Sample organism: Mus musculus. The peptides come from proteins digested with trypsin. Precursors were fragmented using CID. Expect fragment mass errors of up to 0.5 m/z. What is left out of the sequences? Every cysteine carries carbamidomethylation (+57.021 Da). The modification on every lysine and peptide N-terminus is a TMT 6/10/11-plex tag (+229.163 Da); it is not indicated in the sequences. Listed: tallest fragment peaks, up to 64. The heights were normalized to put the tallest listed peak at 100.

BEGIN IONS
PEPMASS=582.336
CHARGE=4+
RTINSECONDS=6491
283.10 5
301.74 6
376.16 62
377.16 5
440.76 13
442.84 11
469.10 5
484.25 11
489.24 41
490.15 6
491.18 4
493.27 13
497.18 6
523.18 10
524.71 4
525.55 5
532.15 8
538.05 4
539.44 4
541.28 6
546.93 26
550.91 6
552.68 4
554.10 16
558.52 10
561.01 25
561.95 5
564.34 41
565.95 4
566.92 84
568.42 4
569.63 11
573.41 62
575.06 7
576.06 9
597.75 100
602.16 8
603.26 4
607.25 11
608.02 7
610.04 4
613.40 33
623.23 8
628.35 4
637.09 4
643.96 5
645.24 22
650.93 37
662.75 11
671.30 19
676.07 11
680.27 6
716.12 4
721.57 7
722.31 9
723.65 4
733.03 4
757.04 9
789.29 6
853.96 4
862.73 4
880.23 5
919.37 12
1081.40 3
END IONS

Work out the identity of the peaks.
376.16,y1
489.24,y2
602.16,y3
442.84,y6^2+
493.27,y7^2+
566.92,y8^2+
623.23,y9^2+
680.27,y10^2+
676.07,b4
440.76,b6^2+
1081.40,b8
541.28,b8^2+
597.75,b9^2+
722.31,b11^2+
919.37,b15^2+
532.15,b8-18^2+
484.25,b7^2+ or y7-18^2+
671.30,b10^2+ or y10-18^2+
377.16,y1 M+1
490.15,y2 M+1
603.26,y3 M+1

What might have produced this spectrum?
IADFGFSNLFTPGQLLK (99%)